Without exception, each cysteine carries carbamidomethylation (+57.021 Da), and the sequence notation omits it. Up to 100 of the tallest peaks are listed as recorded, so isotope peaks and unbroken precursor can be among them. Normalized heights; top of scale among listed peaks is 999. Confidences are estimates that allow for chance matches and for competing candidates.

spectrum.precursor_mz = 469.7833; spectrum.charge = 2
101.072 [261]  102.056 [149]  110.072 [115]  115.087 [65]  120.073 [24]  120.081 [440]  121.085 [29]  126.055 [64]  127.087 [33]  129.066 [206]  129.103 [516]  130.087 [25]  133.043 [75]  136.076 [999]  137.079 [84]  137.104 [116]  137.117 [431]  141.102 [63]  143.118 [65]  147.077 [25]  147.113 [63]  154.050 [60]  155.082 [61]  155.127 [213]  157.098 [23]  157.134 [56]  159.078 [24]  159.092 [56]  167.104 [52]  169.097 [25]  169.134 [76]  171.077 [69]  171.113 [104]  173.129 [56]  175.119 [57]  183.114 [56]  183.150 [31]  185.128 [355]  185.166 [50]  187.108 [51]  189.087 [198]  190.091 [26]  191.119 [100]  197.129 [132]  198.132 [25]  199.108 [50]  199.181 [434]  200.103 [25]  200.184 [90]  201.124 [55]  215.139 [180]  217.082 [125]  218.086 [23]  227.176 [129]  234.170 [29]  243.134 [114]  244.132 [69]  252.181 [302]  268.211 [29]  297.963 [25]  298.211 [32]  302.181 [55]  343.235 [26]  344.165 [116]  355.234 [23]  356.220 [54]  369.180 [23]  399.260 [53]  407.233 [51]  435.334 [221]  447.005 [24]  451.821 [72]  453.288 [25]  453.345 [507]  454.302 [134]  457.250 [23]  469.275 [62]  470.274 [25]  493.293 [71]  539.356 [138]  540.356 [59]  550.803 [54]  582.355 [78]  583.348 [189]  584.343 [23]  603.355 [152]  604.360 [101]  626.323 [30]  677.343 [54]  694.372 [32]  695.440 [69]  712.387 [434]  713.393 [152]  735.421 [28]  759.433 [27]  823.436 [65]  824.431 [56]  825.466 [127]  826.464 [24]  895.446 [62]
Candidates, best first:
* LLEEGVLR(+10.01) | confident, 99%
Chemical formula: C35[13C]6H73N7[15N]4O13
Theoretical neutral mass: 937.5472 Da
Error: +5.2 ppm
Intensity explained: 21%
Protein: Pyridoxal-dependent decarboxylase domain-containing protein 1 (PDXDC1, Q6P996)
Matched peaks: E immonium 102.056, y1+ 185.128, a2+ 199.181, a2+ iso1 200.184, b2+ 227.176, y2+ 298.211, b3+ 356.220, y4+ 454.302, y5+ 583.348, y6-H2O+ 694.372, y6+ 712.387, y6+ iso1 713.393, y7+ 825.466, y7+ iso1 826.464

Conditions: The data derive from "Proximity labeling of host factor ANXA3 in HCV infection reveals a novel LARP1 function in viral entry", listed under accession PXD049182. Sample details: organism: Homo sapiens; hepatitis C virus; strain: Huh7.5; material: cell lysate streptavidin pull-down; extract: biotinylated proteins, streptavidin enrichment, in-gel trypsin digest. Peptides were generated by digestion with trypsin. These are HCD spectra acquired on Q Exactive.